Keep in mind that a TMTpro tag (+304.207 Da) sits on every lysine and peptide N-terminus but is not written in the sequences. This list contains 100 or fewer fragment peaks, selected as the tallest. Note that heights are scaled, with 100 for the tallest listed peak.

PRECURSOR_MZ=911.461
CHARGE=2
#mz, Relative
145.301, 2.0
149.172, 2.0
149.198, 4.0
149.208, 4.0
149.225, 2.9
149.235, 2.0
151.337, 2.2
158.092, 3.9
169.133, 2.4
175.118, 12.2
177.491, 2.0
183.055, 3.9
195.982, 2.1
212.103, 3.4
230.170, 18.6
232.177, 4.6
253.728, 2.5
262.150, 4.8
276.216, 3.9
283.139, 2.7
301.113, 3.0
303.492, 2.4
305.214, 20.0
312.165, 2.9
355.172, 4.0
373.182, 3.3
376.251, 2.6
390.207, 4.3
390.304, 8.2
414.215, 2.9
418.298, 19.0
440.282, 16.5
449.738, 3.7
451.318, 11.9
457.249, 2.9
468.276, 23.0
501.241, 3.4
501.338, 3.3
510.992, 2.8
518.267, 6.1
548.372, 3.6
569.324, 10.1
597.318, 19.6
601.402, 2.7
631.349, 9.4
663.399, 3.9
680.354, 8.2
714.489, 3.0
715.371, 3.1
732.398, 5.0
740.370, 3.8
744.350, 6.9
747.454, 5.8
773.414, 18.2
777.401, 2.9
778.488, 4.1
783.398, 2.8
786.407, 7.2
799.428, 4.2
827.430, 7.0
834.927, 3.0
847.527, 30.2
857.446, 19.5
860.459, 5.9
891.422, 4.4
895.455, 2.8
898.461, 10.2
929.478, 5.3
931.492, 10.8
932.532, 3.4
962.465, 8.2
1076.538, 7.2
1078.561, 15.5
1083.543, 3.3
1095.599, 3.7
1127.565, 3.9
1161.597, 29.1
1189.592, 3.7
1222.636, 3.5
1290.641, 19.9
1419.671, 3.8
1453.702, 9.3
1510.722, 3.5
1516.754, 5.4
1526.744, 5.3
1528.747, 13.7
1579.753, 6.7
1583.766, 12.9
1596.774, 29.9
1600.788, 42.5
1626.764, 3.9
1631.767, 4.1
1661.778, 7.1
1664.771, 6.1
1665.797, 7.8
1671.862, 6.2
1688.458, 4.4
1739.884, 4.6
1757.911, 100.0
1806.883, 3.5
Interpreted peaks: {"y(1) +R": 175.118, "y(2) +S": 262.150, "y(3) +Q": 390.207, "y(4) +Q": 518.267, "y(5) +L": 631.349, "y(6) +T": 732.398, "y(7) +Q": 860.459, "y(8) +A": 931.492, "y(9) +F": 1078.561, "b(1) +Y": 468.276, "b(2) +E": 597.318, "b(3) +M(ox)": 744.350, "b(4) +F": 891.422, "b(5) +A": 962.465, "y(1)-NH3": 158.092, "y(3)-NH3": 373.182, "y(4)-NH3": 501.241, "y(6)-NH3": 715.371, "y(8)-H2O(2+)": 457.249, "y(10)-CH4SO": 1161.597, "y(11)-CH4SO": 1290.641, "b(3)-CH4SO": 680.354, "b(5)-CH4SO": 898.461, "b(7)-CH4SO": 1127.565, "a(1)": 440.282, "a(2)": 569.324, "tag ion": 305.214}
Likeliest peptide: YEM(ox)FAQTLQQSR
Match probability: 0.99
Molecular formula: C73[13C]7H125N19[15N]2O25S
Monoisotopic mass: 1820.9052 Da
Share of listed intensity explained: 32%
Bonds covered: 11 of 11
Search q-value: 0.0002
Source protein: Transitional endoplasmic reticulum ATPase (Vcp, Q01853)
Location: 755-766
Neutral mass: 1820.907 Da

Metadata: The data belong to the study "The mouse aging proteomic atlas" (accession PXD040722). The biological material was derived from Mus musculus. Experimental condition: strain: C57BL/6J; genotype: wild type; mixed in run: ages 6, 15, 24 and 30 months. The proteins were cleaved with trypsin. Acquisition was done on Orbitrap Fusion Lumos.